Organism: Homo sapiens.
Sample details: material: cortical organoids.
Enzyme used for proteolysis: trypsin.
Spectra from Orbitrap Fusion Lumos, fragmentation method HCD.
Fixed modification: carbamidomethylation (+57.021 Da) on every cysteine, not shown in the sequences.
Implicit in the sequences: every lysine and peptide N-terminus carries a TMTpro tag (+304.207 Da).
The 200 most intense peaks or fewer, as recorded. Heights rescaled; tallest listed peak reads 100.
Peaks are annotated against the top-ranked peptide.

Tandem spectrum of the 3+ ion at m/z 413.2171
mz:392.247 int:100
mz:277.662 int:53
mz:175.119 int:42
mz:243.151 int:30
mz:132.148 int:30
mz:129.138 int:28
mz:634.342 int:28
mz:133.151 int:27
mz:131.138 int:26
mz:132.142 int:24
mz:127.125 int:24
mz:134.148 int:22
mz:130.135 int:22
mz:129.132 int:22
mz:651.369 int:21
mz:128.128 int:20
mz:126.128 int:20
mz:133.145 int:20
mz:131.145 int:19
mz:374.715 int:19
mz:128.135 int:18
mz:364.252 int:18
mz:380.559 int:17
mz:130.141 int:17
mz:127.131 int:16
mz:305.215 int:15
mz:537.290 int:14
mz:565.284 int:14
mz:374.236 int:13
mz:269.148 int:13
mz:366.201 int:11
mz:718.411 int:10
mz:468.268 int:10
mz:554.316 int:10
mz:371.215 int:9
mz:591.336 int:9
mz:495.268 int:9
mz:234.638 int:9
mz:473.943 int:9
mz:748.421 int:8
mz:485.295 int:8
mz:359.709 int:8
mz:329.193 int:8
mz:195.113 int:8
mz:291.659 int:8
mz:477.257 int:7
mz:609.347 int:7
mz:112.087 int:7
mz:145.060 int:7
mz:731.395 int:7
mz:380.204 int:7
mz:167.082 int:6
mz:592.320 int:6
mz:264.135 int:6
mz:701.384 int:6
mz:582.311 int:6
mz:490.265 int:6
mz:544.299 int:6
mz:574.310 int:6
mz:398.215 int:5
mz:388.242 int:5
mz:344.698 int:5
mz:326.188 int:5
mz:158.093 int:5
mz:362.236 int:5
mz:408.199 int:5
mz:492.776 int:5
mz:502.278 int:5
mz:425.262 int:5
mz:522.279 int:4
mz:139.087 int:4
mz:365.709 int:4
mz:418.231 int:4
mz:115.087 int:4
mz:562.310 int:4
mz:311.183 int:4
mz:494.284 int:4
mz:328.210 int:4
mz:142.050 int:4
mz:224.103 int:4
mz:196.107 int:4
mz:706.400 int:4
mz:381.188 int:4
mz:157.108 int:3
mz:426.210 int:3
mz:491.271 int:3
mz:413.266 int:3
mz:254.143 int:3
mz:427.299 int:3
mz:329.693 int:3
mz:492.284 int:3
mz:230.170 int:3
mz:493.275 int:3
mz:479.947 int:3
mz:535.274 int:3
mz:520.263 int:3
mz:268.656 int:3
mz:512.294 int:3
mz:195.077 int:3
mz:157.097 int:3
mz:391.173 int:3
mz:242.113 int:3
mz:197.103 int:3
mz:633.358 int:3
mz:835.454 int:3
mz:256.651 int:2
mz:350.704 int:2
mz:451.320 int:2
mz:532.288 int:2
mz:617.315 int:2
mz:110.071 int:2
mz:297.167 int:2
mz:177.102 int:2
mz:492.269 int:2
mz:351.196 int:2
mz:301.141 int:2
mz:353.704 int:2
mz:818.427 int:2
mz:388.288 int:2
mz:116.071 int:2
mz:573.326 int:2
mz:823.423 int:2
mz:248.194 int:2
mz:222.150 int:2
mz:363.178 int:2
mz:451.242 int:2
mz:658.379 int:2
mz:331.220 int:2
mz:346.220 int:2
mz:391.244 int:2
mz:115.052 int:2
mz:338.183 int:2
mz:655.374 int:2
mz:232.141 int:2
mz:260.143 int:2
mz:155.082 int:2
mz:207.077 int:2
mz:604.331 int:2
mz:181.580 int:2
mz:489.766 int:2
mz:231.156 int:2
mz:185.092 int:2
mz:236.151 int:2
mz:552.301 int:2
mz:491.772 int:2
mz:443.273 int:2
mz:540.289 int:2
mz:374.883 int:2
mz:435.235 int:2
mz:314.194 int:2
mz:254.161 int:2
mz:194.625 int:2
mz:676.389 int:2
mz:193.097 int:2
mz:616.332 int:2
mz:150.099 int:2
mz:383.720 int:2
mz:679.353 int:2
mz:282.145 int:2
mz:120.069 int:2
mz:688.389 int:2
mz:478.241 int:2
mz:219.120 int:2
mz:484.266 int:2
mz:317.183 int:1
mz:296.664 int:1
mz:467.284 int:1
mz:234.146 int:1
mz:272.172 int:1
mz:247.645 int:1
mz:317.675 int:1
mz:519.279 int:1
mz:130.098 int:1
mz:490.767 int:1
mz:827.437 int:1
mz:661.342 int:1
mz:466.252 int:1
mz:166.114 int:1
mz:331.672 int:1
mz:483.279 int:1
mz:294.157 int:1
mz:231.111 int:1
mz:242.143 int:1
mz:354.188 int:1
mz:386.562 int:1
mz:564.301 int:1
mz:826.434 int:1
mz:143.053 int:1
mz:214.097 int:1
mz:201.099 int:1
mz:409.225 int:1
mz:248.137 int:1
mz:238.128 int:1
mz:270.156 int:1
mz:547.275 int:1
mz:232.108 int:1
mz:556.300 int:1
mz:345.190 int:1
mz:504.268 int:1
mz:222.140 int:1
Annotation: 175.119 is y1 +R; 331.220 is y2 +R; 166.114 is y2^2; 388.242 is y3 +G; 194.625 is y3^2; 485.295 is y4 +P; 243.151 is y4^2; 392.247 is b1 +S; 157.108 is y1-H2O; 158.093 is y1-NH3; 314.194 is y2-NH3; 371.215 is y3-NH3; 467.284 is y4-H2O; 468.268 is y4-NH3; 234.638 is y4-NH3^2; 554.316 is y5-H3PO4; 277.662 is y5-H3PO4^2; 651.369 is y6-H3PO4; 326.188 is y6-H3PO4^2; 748.421 is y7-H3PO4; 374.715 is y7-H3PO4^2; 655.374 is b4-H3PO4; 483.279 is b7-H3PO4^2; 364.252 is a1; 380.559 is prec-H3PO4^3; 155.082 is internal PG; 195.113 is internal PP; 311.183 is internal PGR; 112.087 is imm R-NH3; 305.215 is cleaved tag; 126.128 is reporter ion; 127.125 is reporter ion; 127.131 is reporter ion; 128.128 is reporter ion; 128.135 is reporter ion; 129.132 is reporter ion; 129.138 is reporter ion; 130.135 is reporter ion; 130.141 is reporter ion; 131.138 is reporter ion; 131.145 is reporter ion; 132.142 is reporter ion; 132.148 is reporter ion; 133.145 is reporter ion; 133.151 is reporter ion; 134.148 is reporter ion
Rank 1: SPPS[Phospho]PGRR (99%)
PTMs: phosphorylation on S4 | Elemental formula: C43[13C]7H86N15[15N]2O17P | Calculated mass: 1236.6301 Da | Error: -0.5 ppm | Share of listed intensity explained: 59% | Bond coverage: 5 of 7 | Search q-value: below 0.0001 | Observed mass: 1236.629 Da | Residues whose order the peaks leave open: P2-S4